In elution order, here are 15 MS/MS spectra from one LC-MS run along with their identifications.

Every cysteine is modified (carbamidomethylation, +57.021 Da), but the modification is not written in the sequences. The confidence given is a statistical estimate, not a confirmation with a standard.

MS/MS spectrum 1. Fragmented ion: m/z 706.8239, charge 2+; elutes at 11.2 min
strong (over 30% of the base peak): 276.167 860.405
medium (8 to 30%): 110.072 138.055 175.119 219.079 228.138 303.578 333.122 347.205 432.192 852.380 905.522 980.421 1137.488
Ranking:
* NSVDHGVESPDTR - probable, 90%
Backbone bonds with an ion: 3 of 12
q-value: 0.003
Ions assigned: 175.119: y1; 276.167: y2; 860.405: y8; 1137.488: b11; 110.072: imm H

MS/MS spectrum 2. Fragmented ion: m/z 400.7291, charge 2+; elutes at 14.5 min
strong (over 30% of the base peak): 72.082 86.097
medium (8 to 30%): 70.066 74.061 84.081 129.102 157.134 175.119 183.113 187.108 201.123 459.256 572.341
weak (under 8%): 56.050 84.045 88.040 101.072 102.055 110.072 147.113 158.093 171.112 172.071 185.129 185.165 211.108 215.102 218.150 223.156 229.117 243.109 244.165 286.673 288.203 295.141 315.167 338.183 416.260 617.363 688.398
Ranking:
* EVLGPSAK - probable, 95%
Backbone bonds with an ion: 4 of 7
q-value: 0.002
Taxon: Myxococcus xanthus
Ions assigned: 147.113: y1; 218.150: y2; 459.256: y5; 572.341: y6; 286.673: y6++; 229.117: b2; 129.102: y1-H2O; 211.108: b2-H2O; 102.055: a1; 201.123: a2; 171.112: internal LG; 70.066: imm P; 72.082: imm V; 84.045: imm E-H2O; 84.081: imm K-NH3; 86.097: imm L/I

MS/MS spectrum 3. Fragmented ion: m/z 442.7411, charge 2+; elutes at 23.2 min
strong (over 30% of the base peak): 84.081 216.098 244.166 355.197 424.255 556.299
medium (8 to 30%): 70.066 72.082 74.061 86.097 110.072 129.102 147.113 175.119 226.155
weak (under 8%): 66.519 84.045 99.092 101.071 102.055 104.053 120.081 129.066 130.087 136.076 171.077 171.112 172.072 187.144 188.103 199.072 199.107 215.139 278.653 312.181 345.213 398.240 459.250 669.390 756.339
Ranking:
* TNIPFHR - confident, 99%
Backbone bonds with an ion: 5 of 6
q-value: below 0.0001
Ions assigned: 175.119: y1; 312.181: y2; 459.250: y3; 556.299: y4; 278.653: y4++; 669.390: y5; 216.098: b2; 199.072: b2-NH3; 74.061: a1; 188.103: a2; 70.066: imm P; 86.097: imm L/I; 110.072: imm H; 120.081: imm F

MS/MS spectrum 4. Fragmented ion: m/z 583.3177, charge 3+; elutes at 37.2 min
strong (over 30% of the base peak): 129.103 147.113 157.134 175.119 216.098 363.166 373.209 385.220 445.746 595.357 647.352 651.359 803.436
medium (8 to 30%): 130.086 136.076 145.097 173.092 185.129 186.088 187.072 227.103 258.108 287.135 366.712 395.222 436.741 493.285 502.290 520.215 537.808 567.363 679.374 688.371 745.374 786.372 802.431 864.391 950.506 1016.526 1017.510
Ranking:
* IRDPIHGTIAVSDPEK - confident, 99%
Backbone bonds with an ion: 9 of 15
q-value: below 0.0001
Taxon: Myxococcus xanthus
Ions assigned: 147.113: y1; 373.209: y3; 745.374: y7; 1016.526: y10; 385.220: b3; 595.357: b5; 366.712: b6++; 395.222: b7++; 445.746: b8++; 502.290: b9++; 537.808: b10++; 688.371: b13++; 129.103: y1-H2O; 130.086: y1-NH3; 436.741: b8-H2O++; 493.285: b9-H2O++; 567.363: a5; 157.134: internal IA-CO; 185.129: internal IA; 227.103: internal PE

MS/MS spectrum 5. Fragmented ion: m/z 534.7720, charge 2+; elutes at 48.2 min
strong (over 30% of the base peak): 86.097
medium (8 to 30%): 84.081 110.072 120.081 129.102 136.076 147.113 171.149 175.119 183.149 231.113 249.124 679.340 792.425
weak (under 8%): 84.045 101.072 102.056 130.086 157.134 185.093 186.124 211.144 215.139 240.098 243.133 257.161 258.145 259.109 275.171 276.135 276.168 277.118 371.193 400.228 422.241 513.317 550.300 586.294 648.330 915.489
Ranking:
* EFLEQFQK - confident, 99%
Backbone bonds with an ion: 6 of 7
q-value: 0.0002
Taxon: Myxococcus xanthus
Ions assigned: 147.113: y1; 275.171: y2; 422.241: y3; 550.300: y4; 679.340: y5; 792.425: y6; 277.118: b2; 129.102: y1-H2O; 130.086: y1-NH3; 257.161: y2-H2O; 258.145: y2-NH3; 259.109: b2-H2O; 102.056: a1; 249.124: a2; 215.139: internal LE-CO; 243.133: internal LE; 276.135: internal QF; 371.193: internal LEQ; 84.045: imm E-H2O; 84.081: imm K-NH3; 86.097: imm L/I; 101.072: imm Q; 120.081: imm F

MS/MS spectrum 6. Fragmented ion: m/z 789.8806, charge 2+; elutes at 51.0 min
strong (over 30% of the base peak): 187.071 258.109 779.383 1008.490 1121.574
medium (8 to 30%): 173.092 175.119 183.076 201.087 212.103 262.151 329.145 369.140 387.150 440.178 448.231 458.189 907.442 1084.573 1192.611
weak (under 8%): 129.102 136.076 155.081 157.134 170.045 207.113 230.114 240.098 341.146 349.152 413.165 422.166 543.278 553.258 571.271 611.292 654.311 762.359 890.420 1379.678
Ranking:
* EAGEAITQPAYWSR - confident, 99%
Backbone bonds with an ion: 11 of 13
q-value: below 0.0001
Taxon: Myxococcus xanthus
Ions assigned: 175.119: y1; 262.151: y2; 448.231: y3; 611.292: y4; 779.383: y6; 907.442: y7; 1008.490: y8; 1121.574: y9; 1192.611: y10; 201.087: b2; 258.109: b3; 387.150: b4; 458.189: b5; 571.271: b6; 762.359: y6-NH3; 890.420: y7-NH3; 183.076: b2-H2O; 240.098: b3-H2O; 369.140: b4-H2O; 440.178: b5-H2O; 553.258: b6-H2O; 654.311: b7-H2O; 173.092: a2; 230.114: a3; 543.278: a6; 187.071: internal GE; 329.145: internal AGEA; 136.076: imm Y

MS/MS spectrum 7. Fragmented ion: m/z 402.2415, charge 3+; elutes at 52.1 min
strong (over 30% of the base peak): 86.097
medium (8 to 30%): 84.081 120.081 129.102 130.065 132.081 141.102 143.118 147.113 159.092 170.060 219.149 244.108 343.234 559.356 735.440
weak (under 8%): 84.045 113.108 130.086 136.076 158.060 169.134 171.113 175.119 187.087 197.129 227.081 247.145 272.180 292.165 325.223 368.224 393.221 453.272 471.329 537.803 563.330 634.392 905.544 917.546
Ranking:
* IWGITYKPVK - confident, 98%
Backbone bonds with an ion: 6 of 9
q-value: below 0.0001
Taxon: Myxococcus xanthus
Ions assigned: 147.113: y1; 343.234: y3; 471.329: y4; 634.392: y5; 735.440: y6; 368.224: y6++; 905.544: y8; 453.272: y8++; 129.102: y1-H2O; 130.086: y1-NH3; 325.223: y3-H2O; 537.803: y9-NH3++; 143.118: internal GI-CO; 169.134: internal PV-CO; 171.113: internal GI; 197.129: internal PV; 244.108: internal WG; 292.165: internal YK; 84.081: imm K-NH3; 86.097: imm L/I; 136.076: imm Y; 159.092: imm W

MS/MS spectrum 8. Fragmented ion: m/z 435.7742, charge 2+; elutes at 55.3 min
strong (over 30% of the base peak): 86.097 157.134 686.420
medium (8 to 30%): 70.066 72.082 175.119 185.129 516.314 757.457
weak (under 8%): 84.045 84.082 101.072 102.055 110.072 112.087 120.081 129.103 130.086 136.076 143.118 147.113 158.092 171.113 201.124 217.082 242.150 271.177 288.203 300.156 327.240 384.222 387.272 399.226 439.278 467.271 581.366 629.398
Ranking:
* LAGLEVLR - confident, 99%
Backbone bonds with an ion: 7 of 7
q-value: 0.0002
Taxon: Myxococcus xanthus
Ions assigned: 175.119: y1; 288.203: y2; 387.272: y3; 516.314: y4; 629.398: y5; 686.420: y6; 757.457: y7; 185.129: b2; 242.150: b3; 158.092: y1-NH3; 271.177: y2-NH3; 157.134: a2; 143.118: internal GL-CO; 171.113: internal GL; 300.156: internal GLE; 399.226: internal GLEV; 72.082: imm V; 84.045: imm E-H2O; 86.097: imm L/I; 102.055: imm E; 112.087: imm R-NH3

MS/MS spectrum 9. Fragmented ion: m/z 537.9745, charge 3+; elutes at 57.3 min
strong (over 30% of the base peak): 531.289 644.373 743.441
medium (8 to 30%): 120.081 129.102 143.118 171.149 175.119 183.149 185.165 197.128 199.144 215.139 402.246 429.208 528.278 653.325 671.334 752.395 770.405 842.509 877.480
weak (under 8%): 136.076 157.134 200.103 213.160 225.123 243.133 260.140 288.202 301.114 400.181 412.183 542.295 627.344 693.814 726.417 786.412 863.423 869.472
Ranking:
* ELKDGQVVVLENLR - confident, 99%
Backbone bonds with an ion: 9 of 13
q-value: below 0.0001
Taxon: Myxococcus xanthus
Ions assigned: 175.119: y1; 288.202: y2; 402.246: y3; 531.289: y4; 644.373: y5; 743.441: y6; 842.509: y7; 243.133: b2; 671.334: b6; 770.405: b7; 869.472: b8; 627.344: y5-NH3; 726.417: y6-NH3; 225.123: b2-H2O; 653.325: b6-H2O; 752.395: b7-H2O; 215.139: a2; 171.149: internal VV-CO; 185.165: internal VL-CO; 199.144: internal VV; 213.160: internal VL; 301.114: internal DGQ; 400.181: internal DGQV; 429.208: internal KDGQ

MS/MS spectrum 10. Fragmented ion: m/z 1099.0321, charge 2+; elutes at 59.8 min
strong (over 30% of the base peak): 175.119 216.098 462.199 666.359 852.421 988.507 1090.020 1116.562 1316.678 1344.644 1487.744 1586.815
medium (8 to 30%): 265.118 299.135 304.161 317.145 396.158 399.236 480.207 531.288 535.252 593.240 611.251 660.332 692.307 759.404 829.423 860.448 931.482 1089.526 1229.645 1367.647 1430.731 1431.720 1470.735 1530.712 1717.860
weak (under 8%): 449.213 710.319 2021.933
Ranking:
* SQTYMVGNSLQGATVENIER - confident, 99%
Backbone bonds with an ion: 17 of 19
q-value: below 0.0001
Taxon: Myxococcus xanthus
Ions assigned: 175.119: y1; 304.161: y2; 531.288: y4; 660.332: y5; 759.404: y6; 860.448: y7; 931.482: y8; 988.507: y9; 1116.562: y10; 1229.645: y11; 1316.678: y12; 1430.731: y13; 1487.744: y14; 1586.815: y15; 1717.860: y16; 216.098: b2; 317.145: b3; 480.207: b4; 611.251: b5; 710.319: b6; 399.236: y3-H2O; 1470.735: y14-NH3; 299.135: b3-H2O; 462.199: b4-H2O; 593.240: b5-H2O; 692.307: b6-H2O; 1090.020: prec-H2O++; 265.118: internal TY; 396.158: internal TYM

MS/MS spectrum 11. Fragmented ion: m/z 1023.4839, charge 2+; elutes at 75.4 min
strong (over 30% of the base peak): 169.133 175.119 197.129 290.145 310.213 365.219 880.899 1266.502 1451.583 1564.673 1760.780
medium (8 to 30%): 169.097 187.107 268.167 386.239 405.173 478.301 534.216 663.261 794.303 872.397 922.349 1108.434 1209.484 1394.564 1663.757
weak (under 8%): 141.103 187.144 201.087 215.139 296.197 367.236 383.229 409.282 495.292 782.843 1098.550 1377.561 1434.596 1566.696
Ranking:
* VSVPVLGQGTWQMEEDDR - confident, 99%
Backbone bonds with an ion: 16 of 17
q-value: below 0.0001
Taxon: Myxococcus xanthus
Ions assigned: 175.119: y1; 290.145: y2; 405.173: y3; 534.216: y4; 663.261: y5; 794.303: y6; 922.349: y7; 1108.434: y8; 1209.484: y9; 1266.502: y10; 1394.564: y11; 1451.583: y12; 1564.673: y13; 782.843: y13++; 1663.757: y14; 1760.780: y15; 880.899: y15++; 187.107: b2; 383.229: b4; 872.397: y15-NH3++; 169.097: b2-H2O; 268.167: b3-H2O; 365.219: b4-H2O; 169.133: internal VP-CO; 197.129: internal VP; 296.197: internal VPV; 310.213: internal PVL; 367.236: internal PVLG; 409.282: internal VPVL; 495.292: internal PVLGQ

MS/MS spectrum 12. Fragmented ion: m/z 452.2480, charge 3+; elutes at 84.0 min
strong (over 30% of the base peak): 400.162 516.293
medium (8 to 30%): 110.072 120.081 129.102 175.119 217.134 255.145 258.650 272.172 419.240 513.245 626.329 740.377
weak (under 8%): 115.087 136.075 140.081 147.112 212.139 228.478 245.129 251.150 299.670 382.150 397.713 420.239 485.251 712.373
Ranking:
* DFHILNVPFPR - confident, 99%
Backbone bonds with an ion: 8 of 10
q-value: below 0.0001
Taxon: Myxococcus xanthus
Ions assigned: 175.119: y1; 272.172: y2; 419.240: y3; 516.293: y4; 258.650: y4++; 400.162: b3; 513.245: b4; 626.329: b5; 740.377: b6; 255.145: y2-NH3; 299.670: y5-NH3++; 712.373: y6-NH3; 382.150: b3-H2O; 485.251: a4; 217.134: internal PF-CO; 245.129: internal PF; 251.150: internal HI; 110.072: imm H; 120.081: imm F

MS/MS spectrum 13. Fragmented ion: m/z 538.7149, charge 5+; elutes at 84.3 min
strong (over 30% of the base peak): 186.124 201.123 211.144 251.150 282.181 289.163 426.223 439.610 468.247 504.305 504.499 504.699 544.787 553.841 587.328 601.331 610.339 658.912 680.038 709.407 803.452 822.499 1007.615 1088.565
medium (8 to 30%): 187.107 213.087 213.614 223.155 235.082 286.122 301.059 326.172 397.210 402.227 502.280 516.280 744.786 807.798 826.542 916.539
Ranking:
* ATPGMPRPPGAGLGLPLVGKIVALHGGR - probable, 90%
Backbone bonds with an ion: 9 of 27
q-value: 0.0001
Taxon: Myxococcus xanthus
Ions assigned: 289.163: y3; 426.223: y4; 213.614: y4++; 610.339: y6; 709.407: y7; 822.499: y8; 1007.615: y10; 504.305: y10++; 553.841: y11++; 658.912: y13++; 439.610: y13+++; 744.786: y23+++; 186.124: internal GK; 211.144: internal LP; 223.155: internal LH-CO; 251.150: internal LH; 286.122: internal PGM

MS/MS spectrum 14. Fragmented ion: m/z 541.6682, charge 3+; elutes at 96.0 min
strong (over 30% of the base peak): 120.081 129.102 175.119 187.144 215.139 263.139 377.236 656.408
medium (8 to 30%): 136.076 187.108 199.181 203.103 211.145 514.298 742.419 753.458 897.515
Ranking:
* TLLLVSVGSPPASLLR - probable, 90%
Backbone bonds with an ion: 5 of 15
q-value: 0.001
Taxon: Myxococcus xanthus
Ions assigned: 175.119: y1; 656.408: y6; 753.458: y7; 377.236: y7++; 897.515: y9; 215.139: b2; 187.144: a2; 187.108: internal VS

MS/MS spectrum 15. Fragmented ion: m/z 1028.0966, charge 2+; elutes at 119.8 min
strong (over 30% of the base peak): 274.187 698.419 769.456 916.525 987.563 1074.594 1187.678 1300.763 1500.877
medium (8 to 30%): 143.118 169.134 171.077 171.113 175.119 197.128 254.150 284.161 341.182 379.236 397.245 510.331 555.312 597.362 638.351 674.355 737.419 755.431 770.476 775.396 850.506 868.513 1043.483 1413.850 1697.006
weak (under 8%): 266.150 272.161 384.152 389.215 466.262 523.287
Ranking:
* AVTSPVSLIISAFAPVLDVR - confident, 99%
Backbone bonds with an ion: 15 of 19
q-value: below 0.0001
Taxon: Myxococcus xanthus
Ions assigned: 175.119: y1; 274.187: y2; 389.215: y3; 698.419: y6; 769.456: y7; 916.525: y8; 987.563: y9; 1074.594: y10; 1187.678: y11; 1300.763: y12; 1413.850: y13; 1500.877: y14; 1697.006: y16; 171.113: b2; 272.161: b3; 555.312: b6; 755.431: b8; 868.513: b9; 254.150: b3-H2O; 341.182: b4-H2O; 737.419: b8-H2O; 850.506: b9-H2O; 143.118: a2; 169.134: internal PV-CO; 197.128: internal PV; 266.150: internal SPV-H2O; 284.161: internal SPV; 397.245: internal PVSL; 510.331: internal PVSLI

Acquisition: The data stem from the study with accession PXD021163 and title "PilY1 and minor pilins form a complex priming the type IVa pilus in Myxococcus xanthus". In terms of species, the sample is from Myxococcus xanthus DK 1622. Recorded for this sample: strain: DK1622 derivative. Peptides were produced with trypsin as the protease. Instrument = Q Exactive.